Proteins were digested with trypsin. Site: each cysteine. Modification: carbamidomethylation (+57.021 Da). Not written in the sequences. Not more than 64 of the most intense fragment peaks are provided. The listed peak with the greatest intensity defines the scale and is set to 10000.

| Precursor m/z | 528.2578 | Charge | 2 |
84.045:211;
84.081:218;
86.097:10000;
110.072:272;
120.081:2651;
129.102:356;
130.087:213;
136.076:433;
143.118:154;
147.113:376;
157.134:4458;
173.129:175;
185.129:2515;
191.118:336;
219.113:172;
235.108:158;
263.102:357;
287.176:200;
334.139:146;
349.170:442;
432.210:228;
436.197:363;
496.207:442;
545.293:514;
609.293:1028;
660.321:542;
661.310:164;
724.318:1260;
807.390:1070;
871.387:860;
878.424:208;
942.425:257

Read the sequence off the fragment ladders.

Given a precursor m/z of 528.2578 and a charge of 2+, the neutral mass equals 1054.501 Da.

The y-ion series, read from the C-terminus, with a start of 19.018 (water plus a proton):
y1 147.113: +128.095 = K
y3 349.170: +202.057 = a mass that would fit D + S
y4 496.207: +147.037 = M(+15.99)
y5 609.293: +113.086 = L/I
y6 724.318: +115.025 = D
y7 871.387: +147.069 = F
y8 942.425: +71.038 = A
Subtract the last y ion from the whole peptide (MH+): 113.08 = L/I

Combined: LAFDLM(ox)<202.057>K. These steps give only the mass of each gap. Any L could be I.

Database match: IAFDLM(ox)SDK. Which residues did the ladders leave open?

SD accounts for the 202.057 gap (calc. 202.059).
Whole peptide: calculated 1054.500 Da, measured 1054.501.

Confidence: 99%
What each peak is: y1 at 147.113, y3 at 349.170, y4 at 496.207, y5 at 609.293, y6 at 724.318, y7 at 871.387, y7(2+) at 436.197, y8 at 942.425, b2 at 185.129, y1-18 at 129.102, y1-17 at 130.087, y4-64 at 432.210, y5-64 at 545.293, y6-64 at 660.321, y7-64 at 807.390, y8-64 at 878.424, a2 at 157.134, internal AF-28 at 191.118, internal AF at 219.113, internal FD-28 at 235.108, internal FD at 263.102, internal AFD at 334.139, imm(K-17) at 84.081, imm(L/I) at 86.097, imm(F) at 120.081